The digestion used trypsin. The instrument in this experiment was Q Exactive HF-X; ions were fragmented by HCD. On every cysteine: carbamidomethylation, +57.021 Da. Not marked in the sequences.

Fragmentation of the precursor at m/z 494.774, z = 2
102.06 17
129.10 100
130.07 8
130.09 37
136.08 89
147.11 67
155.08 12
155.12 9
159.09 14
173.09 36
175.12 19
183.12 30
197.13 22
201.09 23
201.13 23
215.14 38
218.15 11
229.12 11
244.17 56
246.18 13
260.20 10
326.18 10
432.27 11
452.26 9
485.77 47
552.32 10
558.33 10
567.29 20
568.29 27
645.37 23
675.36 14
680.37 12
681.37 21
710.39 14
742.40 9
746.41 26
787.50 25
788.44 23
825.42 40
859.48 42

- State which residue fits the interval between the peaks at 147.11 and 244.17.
  For a gap of 97.06, the match is proline (P), with residue mass 97.05.

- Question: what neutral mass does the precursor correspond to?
  Result 987.533 Da; calc: (m/z − 1.00728) × 2.

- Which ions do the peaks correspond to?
  y1 +K 147.11 | y2 +P 244.17 | y5 +NSL 558.33 | y6 +S 645.37 | y7 +T 746.41 | y1-H2O 129.10 | y1-NH3 130.09 | b3-H2O 326.18 | a1 102.06 | a2 215.14 | precursor-H2O^2 485.77

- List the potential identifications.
  ELTSNSLPK
Reliability: confident